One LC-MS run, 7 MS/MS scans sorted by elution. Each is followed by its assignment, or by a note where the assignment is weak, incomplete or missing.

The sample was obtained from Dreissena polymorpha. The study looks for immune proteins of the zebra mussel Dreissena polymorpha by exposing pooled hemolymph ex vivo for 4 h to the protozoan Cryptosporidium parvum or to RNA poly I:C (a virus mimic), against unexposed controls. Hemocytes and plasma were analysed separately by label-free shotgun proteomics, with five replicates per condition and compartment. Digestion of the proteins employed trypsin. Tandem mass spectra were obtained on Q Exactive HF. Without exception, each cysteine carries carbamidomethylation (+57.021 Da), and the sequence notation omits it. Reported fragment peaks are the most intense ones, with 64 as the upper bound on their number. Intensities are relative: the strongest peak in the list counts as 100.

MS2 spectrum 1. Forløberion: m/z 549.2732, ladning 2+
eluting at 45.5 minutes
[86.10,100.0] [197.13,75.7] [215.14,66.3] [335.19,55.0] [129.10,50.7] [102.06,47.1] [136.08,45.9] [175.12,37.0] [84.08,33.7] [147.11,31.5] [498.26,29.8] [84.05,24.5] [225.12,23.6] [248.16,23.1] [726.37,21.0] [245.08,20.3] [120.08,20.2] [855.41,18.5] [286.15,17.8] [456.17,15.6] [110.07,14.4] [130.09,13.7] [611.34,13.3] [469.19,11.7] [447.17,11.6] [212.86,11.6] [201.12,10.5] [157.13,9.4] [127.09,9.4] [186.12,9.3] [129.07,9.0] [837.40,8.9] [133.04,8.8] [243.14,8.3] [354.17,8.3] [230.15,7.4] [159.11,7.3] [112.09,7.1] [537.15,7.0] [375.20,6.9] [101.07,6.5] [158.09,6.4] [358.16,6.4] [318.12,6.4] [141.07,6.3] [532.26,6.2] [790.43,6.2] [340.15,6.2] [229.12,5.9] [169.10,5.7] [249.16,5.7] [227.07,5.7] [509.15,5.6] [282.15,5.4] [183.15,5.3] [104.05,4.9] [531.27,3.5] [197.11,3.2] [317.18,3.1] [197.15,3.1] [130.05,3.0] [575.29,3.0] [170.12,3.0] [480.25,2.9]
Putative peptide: ELEDLYSTK, very strong, 99%
Mods: none
Elemental formula: C48H76N10O19
Species: Dreissena polymorpha
Observed mass: 1096.532 Da
Residues whose order the peaks leave open: E1-L2
Ion assignments:
[86.10,100.0](immonium L/I) [197.13,75.7](unknown) [215.14,66.3](a2) [335.19,55.0](y3) [129.10,50.7](y1-H2O) [102.06,47.1](a1) [136.08,45.9](immonium Y) [175.12,37.0](unknown) [84.08,33.7](immonium K-NH3) [147.11,31.5](y1) [498.26,29.8](y4) [84.05,24.5](immonium E-H2O) [225.12,23.6](b2-H2O) [248.16,23.1](y2) [726.37,21.0](y6) [245.08,20.3](int ED) [120.08,20.2](unknown) [855.41,18.5](y7) [286.15,17.8](unknown) [456.17,15.6](unknown) [110.07,14.4](unknown) [130.09,13.7](y1-NH3) [611.34,13.3](y5) [469.19,11.7](b4-H2O) [447.17,11.6](unknown) [212.86,11.6](unknown) [201.12,10.5](int DL-CO) [157.13,9.4](unknown) [127.09,9.4](unknown) [186.12,9.3](unknown) [129.07,9.0](unknown) [837.40,8.9](y7-H2O) [133.04,8.8](unknown) [243.14,8.3](b2) [354.17,8.3](b3-H2O) [230.15,7.4](y2-H2O) [159.11,7.3](unknown) [112.09,7.1](unknown) [537.15,7.0](unknown) [375.20,6.9](unknown) [101.07,6.5](unknown) [158.09,6.4](unknown) [358.16,6.4](int LED) [318.12,6.4](unknown) [141.07,6.3](unknown) [532.26,6.2](unknown) [790.43,6.2](unknown) [340.15,6.2](int LED-H2O) [229.12,5.9](int DL) [169.10,5.7](unknown) [249.16,5.7](unknown) [227.07,5.7](int ED-H2O) [509.15,5.6](unknown) [282.15,5.4](unknown) [183.15,5.3](unknown) [104.05,4.9](unknown) [531.27,3.5](unknown) [197.11,3.2](unknown) [317.18,3.1](y3-H2O) [197.15,3.1](unknown) [130.05,3.0](unknown) [575.29,3.0](unknown) [170.12,3.0](unknown) [480.25,2.9](y4-H2O)

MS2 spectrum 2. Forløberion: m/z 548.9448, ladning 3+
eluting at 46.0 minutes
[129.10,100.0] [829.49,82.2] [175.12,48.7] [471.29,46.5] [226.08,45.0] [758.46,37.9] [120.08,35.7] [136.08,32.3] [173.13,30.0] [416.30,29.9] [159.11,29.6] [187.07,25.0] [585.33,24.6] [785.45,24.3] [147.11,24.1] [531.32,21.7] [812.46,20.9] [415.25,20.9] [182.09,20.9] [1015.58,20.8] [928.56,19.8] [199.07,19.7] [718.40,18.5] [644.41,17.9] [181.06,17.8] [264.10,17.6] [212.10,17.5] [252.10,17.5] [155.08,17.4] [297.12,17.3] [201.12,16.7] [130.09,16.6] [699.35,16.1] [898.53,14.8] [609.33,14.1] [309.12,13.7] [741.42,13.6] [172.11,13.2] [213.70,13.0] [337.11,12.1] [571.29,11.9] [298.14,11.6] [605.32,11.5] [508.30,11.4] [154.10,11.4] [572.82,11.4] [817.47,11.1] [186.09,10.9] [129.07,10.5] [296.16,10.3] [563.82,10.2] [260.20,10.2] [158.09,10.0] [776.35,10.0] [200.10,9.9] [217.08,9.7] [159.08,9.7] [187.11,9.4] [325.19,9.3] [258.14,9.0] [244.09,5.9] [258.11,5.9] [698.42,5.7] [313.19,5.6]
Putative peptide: ENAGEESVANLDKLR, very strong, 99%
Mods: none
Elemental formula: C67H113N21O27
Species: Dreissena polymorpha
Observed mass: 1643.813 Da
Residues whose order the peaks leave open: E1-N2, A3-E5, K13-L14
Ion assignments:
[129.10,100.0](unknown) [829.49,82.2](y7) [175.12,48.7](y1) [471.29,46.5](unknown) [226.08,45.0](b2-H2O) [758.46,37.9](y6) [120.08,35.7](unknown) [136.08,32.3](unknown) [173.13,30.0](unknown) [416.30,29.9](y3) [159.11,29.6](unknown) [187.07,25.0](unknown) [585.33,24.6](unknown) [785.45,24.3](unknown) [147.11,24.1](unknown) [531.32,21.7](y4) [812.46,20.9](y7-NH3) [415.25,20.9](y7^2+) [182.09,20.9](unknown) [1015.58,20.8](y9) [928.56,19.8](y8) [199.07,19.7](unknown) [718.40,18.5](unknown) [644.41,17.9](y5) [181.06,17.8](unknown) [264.10,17.6](unknown) [212.10,17.5](unknown) [252.10,17.5](unknown) [155.08,17.4](unknown) [297.12,17.3](b3-H2O) [201.12,16.7](unknown) [130.09,16.6](unknown) [699.35,16.1](unknown) [898.53,14.8](unknown) [609.33,14.1](unknown) [309.12,13.7](unknown) [741.42,13.6](y6-NH3) [172.11,13.2](unknown) [213.70,13.0](unknown) [337.11,12.1](unknown) [571.29,11.9](unknown) [298.14,11.6](unknown) [605.32,11.5](unknown) [508.30,11.4](y9^2+) [154.10,11.4](unknown) [572.82,11.4](y10^2+) [817.47,11.1](unknown) [186.09,10.9](unknown) [129.07,10.5](unknown) [296.16,10.3](unknown) [563.82,10.2](y10-H2O^2+) [260.20,10.2](unknown) [158.09,10.0](y1-NH3) [776.35,10.0](unknown) [200.10,9.9](unknown) [217.08,9.7](unknown) [159.08,9.7](unknown) [187.11,9.4](unknown) [325.19,9.3](unknown) [258.14,9.0](int SVA) [244.09,5.9](b2) [258.11,5.9](int AGE) [698.42,5.7](unknown) [313.19,5.6](unknown)
Probably mixed in: QALSINPNLK, charge 2, m/z 549.32; its peaks: 147.11: y1 | 200.10: b2 | 260.20: y2 | 313.19: b3 | 471.29: y4 | 585.33: y5 | 698.42: y6 | 785.45: y7 | 898.53: y8

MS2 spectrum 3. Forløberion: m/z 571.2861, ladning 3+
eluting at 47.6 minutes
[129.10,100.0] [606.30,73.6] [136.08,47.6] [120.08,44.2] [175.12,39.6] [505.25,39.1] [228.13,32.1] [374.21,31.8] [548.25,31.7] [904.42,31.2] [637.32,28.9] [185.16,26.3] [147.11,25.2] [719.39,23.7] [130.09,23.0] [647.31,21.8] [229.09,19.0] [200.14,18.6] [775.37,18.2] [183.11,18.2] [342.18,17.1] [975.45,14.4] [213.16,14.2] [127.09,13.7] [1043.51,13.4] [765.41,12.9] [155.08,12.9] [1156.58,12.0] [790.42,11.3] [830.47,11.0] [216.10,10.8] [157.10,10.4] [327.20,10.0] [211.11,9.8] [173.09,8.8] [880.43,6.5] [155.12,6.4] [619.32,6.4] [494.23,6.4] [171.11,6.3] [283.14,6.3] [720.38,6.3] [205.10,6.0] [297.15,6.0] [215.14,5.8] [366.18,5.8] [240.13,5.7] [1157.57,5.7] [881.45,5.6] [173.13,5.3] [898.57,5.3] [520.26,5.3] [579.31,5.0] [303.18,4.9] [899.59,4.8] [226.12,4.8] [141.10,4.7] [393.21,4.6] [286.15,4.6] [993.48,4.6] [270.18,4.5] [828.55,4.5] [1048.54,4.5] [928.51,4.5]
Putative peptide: EAVEHVQEALTMAQR, very strong, 99%
Mods: none
Elemental formula: C71H118N22O25S
Species: Dreissena polymorpha
Observed mass: 1710.836 Da
Residues whose order the peaks leave open: E1-E8
Ion assignments:
[129.10,100.0](unknown) [606.30,73.6](y5) [136.08,47.6](unknown) [120.08,44.2](unknown) [175.12,39.6](y1) [505.25,39.1](y4) [228.13,32.1](unknown) [374.21,31.8](y3) [548.25,31.7](b5-H2O) [904.42,31.2](b8-H2O) [637.32,28.9](unknown) [185.16,26.3](unknown) [147.11,25.2](unknown) [719.39,23.7](y6) [130.09,23.0](unknown) [647.31,21.8](b6-H2O) [229.09,19.0](unknown) [200.14,18.6](unknown) [775.37,18.2](b7-H2O) [183.11,18.2](unknown) [342.18,17.1](unknown) [975.45,14.4](b9-H2O) [213.16,14.2](unknown) [127.09,13.7](unknown) [1043.51,13.4](unknown) [765.41,12.9](unknown) [155.08,12.9](unknown) [1156.58,12.0](unknown) [790.42,11.3](y7) [830.47,11.0](unknown) [216.10,10.8](unknown) [157.10,10.4](unknown) [327.20,10.0](unknown) [211.11,9.8](unknown) [173.09,8.8](a2) [880.43,6.5](unknown) [155.12,6.4](unknown) [619.32,6.4](unknown) [494.23,6.4](int EHVQ) [171.11,6.3](unknown) [283.14,6.3](unknown) [720.38,6.3](unknown) [205.10,6.0](unknown) [297.15,6.0](unknown) [215.14,5.8](unknown) [366.18,5.8](int VEH) [240.13,5.7](unknown) [1157.57,5.7](unknown) [881.45,5.6](unknown) [173.13,5.3](unknown) [898.57,5.3](unknown) [520.26,5.3](unknown) [579.31,5.0](unknown) [303.18,4.9](y2) [899.59,4.8](unknown) [226.12,4.8](unknown) [141.10,4.7](unknown) [393.21,4.6](unknown) [286.15,4.6](y2-NH3) [993.48,4.6](unknown) [270.18,4.5](unknown) [828.55,4.5](unknown) [1048.54,4.5](unknown) [928.51,4.5](unknown)

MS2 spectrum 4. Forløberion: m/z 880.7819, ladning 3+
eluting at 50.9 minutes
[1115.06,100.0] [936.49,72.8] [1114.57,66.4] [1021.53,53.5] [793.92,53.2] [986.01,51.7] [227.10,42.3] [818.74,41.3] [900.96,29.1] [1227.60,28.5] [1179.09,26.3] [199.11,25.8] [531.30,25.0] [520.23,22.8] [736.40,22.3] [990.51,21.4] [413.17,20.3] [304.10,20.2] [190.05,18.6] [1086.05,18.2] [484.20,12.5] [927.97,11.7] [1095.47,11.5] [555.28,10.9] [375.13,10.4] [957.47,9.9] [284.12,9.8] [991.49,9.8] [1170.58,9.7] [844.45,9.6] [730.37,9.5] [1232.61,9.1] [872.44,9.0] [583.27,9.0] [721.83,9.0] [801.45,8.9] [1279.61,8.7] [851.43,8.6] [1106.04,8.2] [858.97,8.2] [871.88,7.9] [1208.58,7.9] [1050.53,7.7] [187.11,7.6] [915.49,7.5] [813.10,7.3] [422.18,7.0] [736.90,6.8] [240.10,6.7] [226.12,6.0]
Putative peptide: VSPEGEAVAVDDRVGLTAEVDNNRK, very strong, 99%
Mods: none
Elemental formula: C109H182N34O42
Observed mass: 2639.324 Da
Residues whose order the peaks leave open: V1-S2, R13-D21, N22-K25
Ion assignments:
[1115.06,100.0](unknown) [936.49,72.8](y17^2+) [1114.57,66.4](y21^2+) [1021.53,53.5](y19^2+) [793.92,53.2](y14^2+) [986.01,51.7](y18^2+) [227.10,42.3](int PE) [818.74,41.3](y23^3+) [900.96,29.1](y16^2+) [1227.60,28.5](y23^2+) [1179.09,26.3](y22^2+) [199.11,25.8](int PE-CO) [531.30,25.0](y4) [520.23,22.8](unknown) [736.40,22.3](y13^2+) [990.51,21.4](unknown) [413.17,20.3](int PEGE) [304.10,20.2](unknown) [190.05,18.6](unknown) [1086.05,18.2](y20^2+) [484.20,12.5](int PEGEA) [927.97,11.7](y17-NH3^2+) [1095.47,11.5](unknown) [555.28,10.9](unknown) [375.13,10.4](unknown) [957.47,9.9](unknown) [284.12,9.8](int PEG) [991.49,9.8](unknown) [1170.58,9.7](y22-NH3^2+) [844.45,9.6](unknown) [730.37,9.5](unknown) [1232.61,9.1](unknown) [872.44,9.0](unknown) [583.27,9.0](int PEGEAV) [721.83,9.0](unknown) [801.45,8.9](unknown) [1279.61,8.7](unknown) [851.43,8.6](y15^2+) [1106.04,8.2](y21-NH3^2+) [858.97,8.2](unknown) [871.88,7.9](unknown) [1208.58,7.9](unknown) [1050.53,7.7](unknown) [187.11,7.6](b2) [915.49,7.5](unknown) [813.10,7.3](unknown) [422.18,7.0](unknown) [736.90,6.8](unknown) [240.10,6.7](unknown) [226.12,6.0](unknown)

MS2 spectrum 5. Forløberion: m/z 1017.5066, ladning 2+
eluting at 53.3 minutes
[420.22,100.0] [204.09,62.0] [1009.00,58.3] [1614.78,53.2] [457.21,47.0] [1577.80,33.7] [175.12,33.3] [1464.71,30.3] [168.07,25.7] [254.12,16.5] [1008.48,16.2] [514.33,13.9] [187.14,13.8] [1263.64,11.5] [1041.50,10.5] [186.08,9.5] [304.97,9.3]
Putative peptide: NRADISNGNVLMLTDSSAR, strong, 90%
Mods: none
Elemental formula: C81H140N28O31S
Species: Dreissena polymorpha
Observed mass: 2032.999 Da
Residues whose order the peaks leave open: N1-D4, S6-N7, G8-V10, L11-D15, S16-A18
Ion assignments:
[420.22,100.0](y4) [204.09,62.0](unknown) [1009.00,58.3](precursor-NH3^2+) [1614.78,53.2](b15) [457.21,47.0](b4) [1577.80,33.7](y15) [175.12,33.3](y1) [1464.71,30.3](y14) [168.07,25.7](unknown) [254.12,16.5](b2-NH3) [1008.48,16.2](unknown) [514.33,13.9](unknown) [187.14,13.8](unknown) [1263.64,11.5](y12) [1041.50,10.5](b10) [186.08,9.5](unknown) [304.97,9.3](unknown)

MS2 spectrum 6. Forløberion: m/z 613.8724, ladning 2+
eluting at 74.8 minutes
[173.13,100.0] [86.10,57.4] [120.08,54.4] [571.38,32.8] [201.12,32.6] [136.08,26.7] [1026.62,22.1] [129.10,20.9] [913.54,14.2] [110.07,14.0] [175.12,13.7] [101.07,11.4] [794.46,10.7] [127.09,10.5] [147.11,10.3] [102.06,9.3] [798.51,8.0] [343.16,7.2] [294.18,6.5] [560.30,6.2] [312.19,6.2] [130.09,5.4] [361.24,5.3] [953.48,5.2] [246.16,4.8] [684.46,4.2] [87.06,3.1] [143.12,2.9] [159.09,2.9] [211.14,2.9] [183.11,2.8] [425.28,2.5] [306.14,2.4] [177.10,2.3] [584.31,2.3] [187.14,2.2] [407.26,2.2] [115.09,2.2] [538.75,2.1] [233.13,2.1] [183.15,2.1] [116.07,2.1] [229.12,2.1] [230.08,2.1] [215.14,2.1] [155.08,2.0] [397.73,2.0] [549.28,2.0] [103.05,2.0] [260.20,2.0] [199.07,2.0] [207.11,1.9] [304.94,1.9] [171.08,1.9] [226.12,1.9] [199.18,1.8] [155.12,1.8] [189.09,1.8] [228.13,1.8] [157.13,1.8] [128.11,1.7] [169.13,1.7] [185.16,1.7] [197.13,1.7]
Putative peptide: TVLDNLPITIK, weak, 50% or TVLDNLPLTIK, weak, 50%
I/L variants: identical fragment masses.
Observed mass: 1225.730 Da
Ion assignments under the best match:
[173.13,100.0](a2) [86.10,57.4](immonium L/I) [120.08,54.4](unknown) [571.38,32.8](y5) [201.12,32.6](b2) [136.08,26.7](unknown) [1026.62,22.1](y9) [129.10,20.9](y1-H2O) [913.54,14.2](y8) [110.07,14.0](unknown) [175.12,13.7](unknown) [101.07,11.4](unknown) [794.46,10.7](unknown) [127.09,10.5](unknown) [147.11,10.3](y1) [102.06,9.3](unknown) [798.51,8.0](y7) [343.16,7.2](int LDN) [294.18,6.5](int PIT-H2O) [560.30,6.2](unknown) [312.19,6.2](int PIT) [130.09,5.4](y1-NH3) [361.24,5.3](y3) [953.48,5.2](unknown) [246.16,4.8](unknown) [684.46,4.2](unknown) [87.06,3.1](immonium N) [143.12,2.9](unknown) [159.09,2.9](unknown) [211.14,2.9](int LP) [183.11,2.8](b2-H2O) [425.28,2.5](int LPIT) [306.14,2.4](unknown) [177.10,2.3](unknown) [584.31,2.3](unknown) [187.14,2.2](int IT-CO) [407.26,2.2](unknown) [115.09,2.2](unknown) [538.75,2.1](unknown) [233.13,2.1](unknown) [183.15,2.1](int LP-CO) [116.07,2.1](unknown) [229.12,2.1](int LD) [230.08,2.1](int DN) [215.14,2.1](int IT) [155.08,2.0](unknown) [397.73,2.0](unknown) [549.28,2.0](unknown) [103.05,2.0](unknown) [260.20,2.0](y2) [199.07,2.0](unknown) [207.11,1.9](unknown) [304.94,1.9](unknown) [171.08,1.9](unknown) [226.12,1.9](unknown) [199.18,1.8](unknown) [155.12,1.8](unknown) [189.09,1.8](unknown) [228.13,1.8](int NL) [157.13,1.8](unknown) [128.11,1.7](unknown) [169.13,1.7](unknown) [185.16,1.7](unknown) [197.13,1.7](int IT-H2O)

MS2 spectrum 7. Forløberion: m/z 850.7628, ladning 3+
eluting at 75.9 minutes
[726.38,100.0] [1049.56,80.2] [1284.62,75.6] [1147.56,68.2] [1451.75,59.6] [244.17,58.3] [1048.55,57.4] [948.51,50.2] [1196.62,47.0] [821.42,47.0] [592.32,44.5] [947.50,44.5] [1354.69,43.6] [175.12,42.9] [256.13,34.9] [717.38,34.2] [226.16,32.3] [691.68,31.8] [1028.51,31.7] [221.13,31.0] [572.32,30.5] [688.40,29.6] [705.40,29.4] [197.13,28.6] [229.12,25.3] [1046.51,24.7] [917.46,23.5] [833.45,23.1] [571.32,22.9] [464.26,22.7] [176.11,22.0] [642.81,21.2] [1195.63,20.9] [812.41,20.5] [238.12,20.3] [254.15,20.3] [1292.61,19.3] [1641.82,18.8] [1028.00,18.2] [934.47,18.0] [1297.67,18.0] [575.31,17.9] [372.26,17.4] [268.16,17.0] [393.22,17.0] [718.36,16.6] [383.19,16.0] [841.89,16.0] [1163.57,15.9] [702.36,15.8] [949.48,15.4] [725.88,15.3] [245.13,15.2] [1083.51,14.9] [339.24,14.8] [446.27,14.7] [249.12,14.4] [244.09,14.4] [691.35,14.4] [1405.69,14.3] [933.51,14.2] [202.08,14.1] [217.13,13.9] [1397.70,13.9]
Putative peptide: LGPVEGLQDPFLHTENDIEIASR, very strong, 99%
Mods: none
Elemental formula: C112H176N30O38
Species: Dreissena polymorpha
Observed mass: 2549.267 Da
Residues whose order the peaks leave open: L1-P3, V4-E5, G6-D9, P10-F11, N16-D17, I20-S22
Ion assignments:
[726.38,100.0](unknown) [1049.56,80.2](unknown) [1284.62,75.6](y11) [1147.56,68.2](y10) [1451.75,59.6](unknown) [244.17,58.3](unknown) [1048.55,57.4](unknown) [948.51,50.2](unknown) [1196.62,47.0](unknown) [821.42,47.0](y14^2+) [592.32,44.5](unknown) [947.50,44.5](unknown) [1354.69,43.6](unknown) [175.12,42.9](y1) [256.13,34.9](unknown) [717.38,34.2](unknown) [226.16,32.3](unknown) [691.68,31.8](unknown) [1028.51,31.7](y9-H2O) [221.13,31.0](unknown) [572.32,30.5](unknown) [688.40,29.6](y6) [705.40,29.4](unknown) [197.13,28.6](unknown) [229.12,25.3](unknown) [1046.51,24.7](y9) [917.46,23.5](y8) [833.45,23.1](unknown) [571.32,22.9](unknown) [464.26,22.7](unknown) [176.11,22.0](unknown) [642.81,21.2](y11^2+) [1195.63,20.9](unknown) [812.41,20.5](y14-H2O^2+) [238.12,20.3](unknown) [254.15,20.3](int GPV) [1292.61,19.3](unknown) [1641.82,18.8](y14) [1028.00,18.2](y18^2+) [934.47,18.0](unknown) [1297.67,18.0](unknown) [575.31,17.9](y5) [372.26,17.4](unknown) [268.16,17.0](b3) [393.22,17.0](unknown) [718.36,16.6](unknown) [383.19,16.0](int GPVE) [841.89,16.0](unknown) [1163.57,15.9](unknown) [702.36,15.8](b13^2+) [949.48,15.4](unknown) [725.88,15.3](unknown) [245.13,15.2](y2-NH3) [1083.51,14.9](y19-H2O^2+) [339.24,14.8](unknown) [446.27,14.7](y4) [249.12,14.4](unknown) [244.09,14.4](unknown) [691.35,14.4](unknown) [1405.69,14.3](unknown) [933.51,14.2](unknown) [202.08,14.1](unknown) [217.13,13.9](unknown) [1397.70,13.9](y12)